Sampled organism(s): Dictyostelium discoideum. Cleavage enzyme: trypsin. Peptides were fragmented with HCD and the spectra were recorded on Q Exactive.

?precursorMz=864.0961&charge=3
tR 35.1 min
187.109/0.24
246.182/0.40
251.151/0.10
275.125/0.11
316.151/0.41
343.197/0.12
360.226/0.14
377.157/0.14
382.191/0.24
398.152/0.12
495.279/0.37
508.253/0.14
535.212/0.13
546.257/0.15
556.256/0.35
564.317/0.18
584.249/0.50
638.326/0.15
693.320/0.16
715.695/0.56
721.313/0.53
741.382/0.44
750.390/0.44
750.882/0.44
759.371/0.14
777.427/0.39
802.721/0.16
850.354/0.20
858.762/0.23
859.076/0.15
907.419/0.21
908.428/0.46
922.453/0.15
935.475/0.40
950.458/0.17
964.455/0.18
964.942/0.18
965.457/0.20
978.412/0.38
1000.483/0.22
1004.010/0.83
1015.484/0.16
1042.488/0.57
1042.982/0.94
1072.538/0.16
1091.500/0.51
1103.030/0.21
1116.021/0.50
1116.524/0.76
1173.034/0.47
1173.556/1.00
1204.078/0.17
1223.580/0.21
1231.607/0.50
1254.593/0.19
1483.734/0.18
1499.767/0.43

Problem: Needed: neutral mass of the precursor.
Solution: 2589.266 Da, where the mass equals 3 times (m/z − 1.00728).

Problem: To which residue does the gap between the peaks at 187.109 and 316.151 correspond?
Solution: For a gap of 129.042, the match is glutamate (E), with residue mass 129.043.

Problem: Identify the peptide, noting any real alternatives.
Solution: SVEMHHEQLPEARPGDNVGFNVK
How sure: 0.99

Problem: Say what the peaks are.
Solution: 187.109: b2; 246.182: y2; 275.125: int(HH); 316.151: b3; 343.197: y3-17; 360.226: y3; 398.152: int(EMH); 508.253: int(HEQL); 535.212: int(EMHH); 546.257: b9^2; 556.256: a5; 564.317: y5; 584.249: b5; 693.320: a6; 721.313: b6; 741.382: y14-18^2; 750.390: y14^2; 777.427: y7; 850.354: b7; 907.419: b16^2; 935.475: y17^2; 978.412: b8; 1004.010: y18^2; 1042.488: b19^2; 1042.982: b19^2+i; 1072.538: y19^2; 1091.500: b9; 1116.021: b20^2; 1116.524: b20^2+i; 1173.034: b21^2; 1499.767: y14